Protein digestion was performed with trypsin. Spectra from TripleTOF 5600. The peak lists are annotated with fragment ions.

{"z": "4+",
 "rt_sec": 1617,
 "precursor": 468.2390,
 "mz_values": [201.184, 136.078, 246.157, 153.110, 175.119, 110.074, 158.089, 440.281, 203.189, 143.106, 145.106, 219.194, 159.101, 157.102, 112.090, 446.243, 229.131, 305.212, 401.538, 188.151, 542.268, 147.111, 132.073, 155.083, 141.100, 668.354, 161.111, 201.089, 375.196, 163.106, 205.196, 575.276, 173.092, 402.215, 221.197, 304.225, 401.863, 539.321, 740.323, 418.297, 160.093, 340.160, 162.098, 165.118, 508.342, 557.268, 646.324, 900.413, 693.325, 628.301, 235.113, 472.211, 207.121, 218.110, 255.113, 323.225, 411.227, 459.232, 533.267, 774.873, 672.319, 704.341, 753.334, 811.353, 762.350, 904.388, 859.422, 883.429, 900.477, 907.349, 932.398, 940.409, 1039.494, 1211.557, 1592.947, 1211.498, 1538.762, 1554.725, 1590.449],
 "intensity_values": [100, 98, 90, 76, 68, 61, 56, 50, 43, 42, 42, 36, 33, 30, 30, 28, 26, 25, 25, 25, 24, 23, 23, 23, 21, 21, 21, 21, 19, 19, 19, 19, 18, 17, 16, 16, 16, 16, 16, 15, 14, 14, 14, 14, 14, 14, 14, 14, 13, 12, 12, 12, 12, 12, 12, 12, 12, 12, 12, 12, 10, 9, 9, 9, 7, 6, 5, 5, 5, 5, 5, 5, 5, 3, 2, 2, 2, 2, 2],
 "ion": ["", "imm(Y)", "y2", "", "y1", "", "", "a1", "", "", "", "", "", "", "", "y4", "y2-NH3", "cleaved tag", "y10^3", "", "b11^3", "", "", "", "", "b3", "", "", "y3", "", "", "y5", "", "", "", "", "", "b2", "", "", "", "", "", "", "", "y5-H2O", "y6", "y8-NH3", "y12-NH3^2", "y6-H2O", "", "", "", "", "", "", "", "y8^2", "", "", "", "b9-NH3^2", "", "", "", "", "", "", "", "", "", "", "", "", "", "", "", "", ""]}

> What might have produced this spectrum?
1. [iTRAQ8plex]-YAEERDRAEAEAR (confidence 99%)